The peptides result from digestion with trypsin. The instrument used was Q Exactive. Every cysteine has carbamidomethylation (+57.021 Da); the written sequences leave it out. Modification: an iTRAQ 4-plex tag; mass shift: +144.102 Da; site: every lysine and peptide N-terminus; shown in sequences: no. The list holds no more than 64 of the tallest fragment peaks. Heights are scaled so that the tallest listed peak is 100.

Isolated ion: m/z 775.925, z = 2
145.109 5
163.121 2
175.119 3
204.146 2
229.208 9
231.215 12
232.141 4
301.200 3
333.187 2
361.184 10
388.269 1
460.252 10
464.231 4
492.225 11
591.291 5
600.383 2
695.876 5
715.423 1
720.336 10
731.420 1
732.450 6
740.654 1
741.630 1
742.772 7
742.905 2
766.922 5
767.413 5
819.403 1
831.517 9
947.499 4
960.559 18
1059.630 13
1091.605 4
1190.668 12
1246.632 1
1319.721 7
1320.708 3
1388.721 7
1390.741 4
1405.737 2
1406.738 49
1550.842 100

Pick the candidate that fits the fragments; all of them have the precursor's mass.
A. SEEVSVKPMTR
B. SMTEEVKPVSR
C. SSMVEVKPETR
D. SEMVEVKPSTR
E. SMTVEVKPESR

The answer is SEMVEVKPSTR, option D.

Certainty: confident, 99%
Ion assignments:
mz,ion
175.119,y1
460.252,y4
732.450,y5
831.517,y6
960.559,y7
1059.630,y8
1190.668,y9
1319.721,y10
232.141,b1
361.184,b2
492.225,b3
591.291,b4
720.336,b5
819.403,b6
1091.605,b7
715.423,y5-NH3
204.146,a1
333.187,a2
464.231,a3
766.922,prec-H2O^2+
767.413,prec-NH3^2+
1550.842,prec
600.383,int. VEVK
145.109,intact tag